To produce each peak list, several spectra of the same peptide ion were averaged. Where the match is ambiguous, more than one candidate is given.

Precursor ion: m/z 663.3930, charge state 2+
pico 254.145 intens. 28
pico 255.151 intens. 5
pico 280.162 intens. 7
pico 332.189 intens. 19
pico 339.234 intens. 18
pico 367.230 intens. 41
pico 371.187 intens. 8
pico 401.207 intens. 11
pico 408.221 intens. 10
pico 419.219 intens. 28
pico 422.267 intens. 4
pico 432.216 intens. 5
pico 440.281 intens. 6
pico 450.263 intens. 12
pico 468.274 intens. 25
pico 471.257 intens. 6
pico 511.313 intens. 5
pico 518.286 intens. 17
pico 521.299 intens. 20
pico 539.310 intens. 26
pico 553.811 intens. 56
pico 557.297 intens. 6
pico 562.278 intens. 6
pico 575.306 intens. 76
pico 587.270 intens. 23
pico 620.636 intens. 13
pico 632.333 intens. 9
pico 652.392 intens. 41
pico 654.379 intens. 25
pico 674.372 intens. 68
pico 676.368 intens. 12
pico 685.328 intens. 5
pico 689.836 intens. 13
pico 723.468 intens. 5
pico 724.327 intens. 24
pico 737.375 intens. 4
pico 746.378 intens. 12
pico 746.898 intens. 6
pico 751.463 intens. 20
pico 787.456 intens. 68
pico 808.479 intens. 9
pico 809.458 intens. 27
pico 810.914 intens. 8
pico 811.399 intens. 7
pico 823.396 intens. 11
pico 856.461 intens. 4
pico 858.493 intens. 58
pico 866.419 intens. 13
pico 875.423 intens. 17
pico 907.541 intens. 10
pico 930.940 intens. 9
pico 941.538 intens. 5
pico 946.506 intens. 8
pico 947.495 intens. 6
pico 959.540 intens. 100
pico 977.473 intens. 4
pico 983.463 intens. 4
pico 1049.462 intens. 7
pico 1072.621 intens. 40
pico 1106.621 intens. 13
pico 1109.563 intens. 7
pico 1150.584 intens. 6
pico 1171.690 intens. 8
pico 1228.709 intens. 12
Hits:
- PGVLTALVGVSGAGK	0.99
PTMs: none
Explained intensity: 69%
Cleavages seen: 11 of 14
Residues whose order the peaks leave open: G12-K15
Peak identities:
pico 254.145 intens. 28 <b3>
pico 255.151 intens. 5 <b3 13C>
pico 280.162 intens. 7 <?>
pico 332.189 intens. 19 <y4>
pico 339.234 intens. 18 <a4>
pico 367.230 intens. 41 <b4>
pico 371.187 intens. 8 <?>
pico 401.207 intens. 11 <y5-H2O>
pico 408.221 intens. 10 <?>
pico 419.219 intens. 28 <y5>
pico 422.267 intens. 4 <?>
pico 432.216 intens. 5 <?>
pico 440.281 intens. 6 <a5>
pico 450.263 intens. 12 <b5-H2O>
pico 468.274 intens. 25 <b5>
pico 471.257 intens. 6 <?>
pico 511.313 intens. 5 <a6>
pico 518.286 intens. 17 <y6>
pico 521.299 intens. 20 <b6-H2O>
pico 539.310 intens. 26 <b6>
pico 553.811 intens. 56 <?>
pico 557.297 intens. 6 <y7-H2O>
pico 562.278 intens. 6 <?>
pico 575.306 intens. 76 <y7>
pico 587.270 intens. 23 <?>
pico 620.636 intens. 13 <?>
pico 632.333 intens. 9 <?>
pico 652.392 intens. 41 <b7>
pico 654.379 intens. 25 <parent-H2O 2+>
pico 674.372 intens. 68 <y8>
pico 676.368 intens. 12 <?>
pico 685.328 intens. 5 <?>
pico 689.836 intens. 13 <?>
pico 723.468 intens. 5 <a8>
pico 724.327 intens. 24 <?>
pico 737.375 intens. 4 <?>
pico 746.378 intens. 12 <?>
pico 746.898 intens. 6 <?>
pico 751.463 intens. 20 <b8>
pico 787.456 intens. 68 <y9>
pico 808.479 intens. 9 <b9>
pico 809.458 intens. 27 <?>
pico 810.914 intens. 8 <?>
pico 811.399 intens. 7 <?>
pico 823.396 intens. 11 <?>
pico 856.461 intens. 4 <?>
pico 858.493 intens. 58 <y10>
pico 866.419 intens. 13 <?>
pico 875.423 intens. 17 <?>
pico 907.541 intens. 10 <b10>
pico 930.940 intens. 9 <?>
pico 941.538 intens. 5 <y11-H2O>
pico 946.506 intens. 8 <?>
pico 947.495 intens. 6 <?>
pico 959.540 intens. 100 <y11>
pico 977.473 intens. 4 <?>
pico 983.463 intens. 4 <?>
pico 1049.462 intens. 7 <?>
pico 1072.621 intens. 40 <y12>
pico 1106.621 intens. 13 <?>
pico 1109.563 intens. 7 <?>
pico 1150.584 intens. 6 <?>
pico 1171.690 intens. 8 <y13>
pico 1228.709 intens. 12 <y14>

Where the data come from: Sample source (organism): Zea mays. Precursors were fragmented using CID.